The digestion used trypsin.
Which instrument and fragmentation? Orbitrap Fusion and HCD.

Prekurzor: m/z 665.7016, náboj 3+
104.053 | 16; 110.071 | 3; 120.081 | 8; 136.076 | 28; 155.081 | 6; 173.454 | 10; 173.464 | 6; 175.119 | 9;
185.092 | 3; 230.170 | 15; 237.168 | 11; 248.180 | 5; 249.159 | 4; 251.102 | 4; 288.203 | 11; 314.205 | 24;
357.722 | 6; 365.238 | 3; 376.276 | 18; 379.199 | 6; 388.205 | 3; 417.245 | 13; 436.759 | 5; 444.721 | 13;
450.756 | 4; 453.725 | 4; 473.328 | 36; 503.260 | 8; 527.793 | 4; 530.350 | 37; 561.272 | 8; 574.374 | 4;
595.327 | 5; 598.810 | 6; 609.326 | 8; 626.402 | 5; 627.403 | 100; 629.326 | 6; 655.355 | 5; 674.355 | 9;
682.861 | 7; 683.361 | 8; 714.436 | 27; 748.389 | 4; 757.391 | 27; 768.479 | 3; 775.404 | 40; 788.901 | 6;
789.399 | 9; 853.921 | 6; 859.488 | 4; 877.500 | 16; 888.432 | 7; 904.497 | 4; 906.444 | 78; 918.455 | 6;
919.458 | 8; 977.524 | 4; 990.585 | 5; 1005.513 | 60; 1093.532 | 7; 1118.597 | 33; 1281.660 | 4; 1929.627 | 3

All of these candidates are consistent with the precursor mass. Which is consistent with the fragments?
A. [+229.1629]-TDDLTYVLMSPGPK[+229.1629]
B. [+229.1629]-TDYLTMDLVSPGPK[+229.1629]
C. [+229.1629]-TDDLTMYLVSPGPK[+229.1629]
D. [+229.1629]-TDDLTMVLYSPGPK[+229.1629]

(D)

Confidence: firm, 99%
Annotated peaks: 104.053 = imm. M, 136.076 = imm. Y, 155.081 = internal PG, 185.092 = internal SP, 230.170 = cleaved tag, 237.168 = y2^2+, 251.102 = internal YS, 314.205 = y4^2+, 357.722 = y5^2+, 376.276 = y1, 473.328 = y2, 530.350 = y3, 561.272 = b3, 627.403 = y4, 674.355 = b4, 714.436 = y5, 757.391 = b5-H2O, 775.404 = b5, 859.488 = y6-H2O, 877.500 = y6, 888.432 = b6-H2O, 906.444 = b6, 977.524 = a7, 990.585 = y7, 1005.513 = b7, 1118.597 = b8, 1281.660 = b9